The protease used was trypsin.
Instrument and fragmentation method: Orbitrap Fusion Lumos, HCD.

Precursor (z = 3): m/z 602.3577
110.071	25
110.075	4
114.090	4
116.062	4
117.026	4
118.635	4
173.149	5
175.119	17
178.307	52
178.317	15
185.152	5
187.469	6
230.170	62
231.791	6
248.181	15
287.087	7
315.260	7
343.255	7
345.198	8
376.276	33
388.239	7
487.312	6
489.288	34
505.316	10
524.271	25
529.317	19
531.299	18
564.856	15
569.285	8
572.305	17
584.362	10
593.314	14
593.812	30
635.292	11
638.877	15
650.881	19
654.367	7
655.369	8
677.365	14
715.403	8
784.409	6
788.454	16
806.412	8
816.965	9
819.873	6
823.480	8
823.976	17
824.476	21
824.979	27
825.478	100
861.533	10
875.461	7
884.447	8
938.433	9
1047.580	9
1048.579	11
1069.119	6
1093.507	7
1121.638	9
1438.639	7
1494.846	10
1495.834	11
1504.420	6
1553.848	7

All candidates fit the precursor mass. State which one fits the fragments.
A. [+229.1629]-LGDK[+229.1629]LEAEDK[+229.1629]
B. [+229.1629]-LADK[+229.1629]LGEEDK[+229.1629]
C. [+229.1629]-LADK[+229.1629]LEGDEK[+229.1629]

Best fit: C
Ion types: b and y; matched: 3 for A, 6 for B and 10 for C.

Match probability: 0.95
Fragment ions:
- 376.276: y1+
- 505.316: y2+
- 677.365: y4+
- 806.412: y5+
- 638.877: y7++
- 343.255: b1+
- 529.317: b3+
- 564.856: b6++
- 650.881: b8++
- 715.403: b9++
- 487.312: y2-H2O+
- 584.362: b7-H2O++
- 315.260: a1+
- 230.170: intact tag